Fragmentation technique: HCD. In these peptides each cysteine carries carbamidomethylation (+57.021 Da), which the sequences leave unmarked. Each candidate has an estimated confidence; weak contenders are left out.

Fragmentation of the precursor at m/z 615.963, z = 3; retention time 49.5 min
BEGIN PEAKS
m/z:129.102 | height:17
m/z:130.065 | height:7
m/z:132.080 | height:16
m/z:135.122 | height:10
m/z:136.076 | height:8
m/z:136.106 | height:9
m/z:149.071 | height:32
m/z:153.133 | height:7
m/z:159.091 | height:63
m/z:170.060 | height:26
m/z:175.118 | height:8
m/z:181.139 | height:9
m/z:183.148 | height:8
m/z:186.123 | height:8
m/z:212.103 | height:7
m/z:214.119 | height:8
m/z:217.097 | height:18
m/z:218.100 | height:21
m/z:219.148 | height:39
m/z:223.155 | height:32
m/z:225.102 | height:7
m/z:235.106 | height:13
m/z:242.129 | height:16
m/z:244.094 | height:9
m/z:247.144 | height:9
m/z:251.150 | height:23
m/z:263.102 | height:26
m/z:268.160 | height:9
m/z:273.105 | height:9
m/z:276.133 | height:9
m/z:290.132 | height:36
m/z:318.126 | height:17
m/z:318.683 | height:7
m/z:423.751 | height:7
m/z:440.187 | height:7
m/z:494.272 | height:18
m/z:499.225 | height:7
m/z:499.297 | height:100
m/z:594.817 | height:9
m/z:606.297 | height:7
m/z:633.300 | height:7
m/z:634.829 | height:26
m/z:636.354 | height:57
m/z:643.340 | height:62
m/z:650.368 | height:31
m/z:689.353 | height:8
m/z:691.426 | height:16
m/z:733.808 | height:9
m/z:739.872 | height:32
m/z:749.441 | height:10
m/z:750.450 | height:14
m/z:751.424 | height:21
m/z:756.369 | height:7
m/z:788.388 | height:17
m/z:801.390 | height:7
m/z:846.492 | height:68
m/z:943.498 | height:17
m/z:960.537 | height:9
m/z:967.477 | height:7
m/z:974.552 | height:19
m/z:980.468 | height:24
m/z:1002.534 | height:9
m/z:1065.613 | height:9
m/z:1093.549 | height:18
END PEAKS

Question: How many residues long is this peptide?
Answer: 15 residues long.

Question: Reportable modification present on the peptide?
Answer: No.

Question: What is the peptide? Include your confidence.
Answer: WMENPNNNPIHPNLR
Chance of being right: 99%
Lower-ranked matches: none

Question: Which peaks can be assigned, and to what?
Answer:
Imm-W 159.09
y1 175.12
int NP 212.10
int IH-CO 223.16
int EN 244.09
int IH 251.15
a2 290.13
b2 318.13
y5²⁺ 318.68
y7²⁺ 423.75
int NPNN 440.19
y4 499.30
y10²⁺ 594.82
y11-NH3²⁺ 634.83
y5 636.35
y11²⁺ 643.34
y6 749.44
y13-NH3²⁺ 756.37
y7 846.49
y8-NH3 943.50
y8 960.54

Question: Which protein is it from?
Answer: Aminopeptidase N (ANPEP, P15144), residues 779 to 793.